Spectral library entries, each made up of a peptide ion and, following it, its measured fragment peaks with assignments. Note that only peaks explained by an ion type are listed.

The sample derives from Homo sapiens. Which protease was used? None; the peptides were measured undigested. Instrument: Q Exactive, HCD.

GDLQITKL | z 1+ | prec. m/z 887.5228
84.081 34 imm(K-NH3)
86.097 100 imm(L/I)
101.071 16 imm(Q)
132.102 14 y1
230.150 26 internal-TK
242.150 51 internal-LQ
260.198 35 y2
286.140 50 b3
343.236 16 y3-H2O
361.244 50 y3
396.188 21 b4-H2O
397.171 15 b4-NH3
414.197 98 b4
474.329 30 y4
499.291 22 a5
510.256 27 b5-NH3
527.282 66 b5
610.325 17 b6-H2O
628.331 57 b6
715.475 44 y6
Confidence in the match: almost certain, 99%

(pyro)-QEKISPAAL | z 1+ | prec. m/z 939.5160
70.066 16 imm(P)
84.081 18 imm(K-NH3)
86.097 30 imm(L/I)
169.097 12 internal-PA
240.134 12 internal-PAA
256.130 10 internal-SPA
327.166 18 internal-SPAA
369.177 10 b3
371.230 71 y4
458.262 77 y5
464.251 20 b4-H2O
482.261 37 b4
541.299 24 a5
551.282 22 b5-H2O
569.293 100 b5
699.439 8 y7
719.370 11 b7-H2O
737.383 31 b7
790.411 14 b8-H2O
808.419 59 b8
921.508 14 p-H2O
Confidence in the match: almost certain, 99%

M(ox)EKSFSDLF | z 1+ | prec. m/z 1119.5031
84.081 22 imm(K-NH3)
86.097 18 imm(L/I)
277.085 30 b2
341.182 10 b3-CH4SO
405.180 33 b3
428.214 11 b4-CH4SO
474.203 9 b4-H2O
492.212 31 b4
575.281 12 b5-CH4SO
611.285 9 a5
621.268 16 b5-H2O
639.279 29 b5
726.312 15 b6
777.337 19 b7-CH4SO
841.338 49 b7
843.426 30 y7
890.424 33 b8-CH4SO
926.428 9 a8
936.414 13 b8-H2O
954.423 45 b8
1055.505 100 p-CH4SO
Confidence in the match: almost certain, 99%

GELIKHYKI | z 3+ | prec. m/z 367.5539
84.045 13 imm(E-H2O)
84.081 22 imm(K-NH3)
86.097 100 imm(L/I)
102.055 7 imm(E)
110.072 9 imm(H)
132.102 29 y1
136.076 11 imm(Y)
159.076 16 a2
187.072 6 b2
301.130 4 internal-HY
401.251 4 y6^2
457.797 8 y7^2
476.769 4 b8-NH3^2
560.318 4 y4
688.413 6 y5
Confidence in the match: almost certain, 99%